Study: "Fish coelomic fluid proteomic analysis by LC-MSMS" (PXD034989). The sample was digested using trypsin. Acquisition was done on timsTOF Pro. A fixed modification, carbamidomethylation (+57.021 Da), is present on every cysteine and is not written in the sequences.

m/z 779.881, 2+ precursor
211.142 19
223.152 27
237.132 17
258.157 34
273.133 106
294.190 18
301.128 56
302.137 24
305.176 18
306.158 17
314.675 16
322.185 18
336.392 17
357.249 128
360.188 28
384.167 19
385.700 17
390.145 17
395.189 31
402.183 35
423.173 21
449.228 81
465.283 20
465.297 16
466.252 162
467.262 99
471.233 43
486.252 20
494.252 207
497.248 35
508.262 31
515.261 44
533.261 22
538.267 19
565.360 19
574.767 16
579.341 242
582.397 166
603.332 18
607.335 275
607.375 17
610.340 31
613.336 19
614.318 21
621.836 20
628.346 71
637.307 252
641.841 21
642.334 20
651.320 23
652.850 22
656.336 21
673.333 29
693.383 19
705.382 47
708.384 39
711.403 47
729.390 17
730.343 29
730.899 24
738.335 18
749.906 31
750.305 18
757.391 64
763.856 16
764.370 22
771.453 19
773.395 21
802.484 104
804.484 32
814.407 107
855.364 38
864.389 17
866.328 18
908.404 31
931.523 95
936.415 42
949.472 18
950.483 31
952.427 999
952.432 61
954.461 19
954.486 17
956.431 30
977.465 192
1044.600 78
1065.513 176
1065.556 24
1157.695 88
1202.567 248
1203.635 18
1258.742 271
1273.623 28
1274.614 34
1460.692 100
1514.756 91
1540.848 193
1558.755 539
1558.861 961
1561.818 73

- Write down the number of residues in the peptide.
  13 amino acid residues.

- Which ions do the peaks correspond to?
  322.185,y2
855.364,y7
952.432,y8
1065.513,y9
533.261,y9^2
1202.567,y10
1273.623,y11
637.307,y11^2
730.343,y12^2
494.252,b4
607.335,b5
574.767,b10-H2O^2
258.157,a2
466.252,a4
579.341,a5
1558.755,prec

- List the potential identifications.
  VWAHLPNCTSAFR
Probability: 0.99

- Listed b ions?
  b4 and b5.

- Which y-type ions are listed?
  y2, y7, y8, y9, y10, y11 and y12.

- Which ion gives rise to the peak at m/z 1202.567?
  m/z 1202.567: y10, the last 10 residues (HLPNCTSAFR), charge 1+.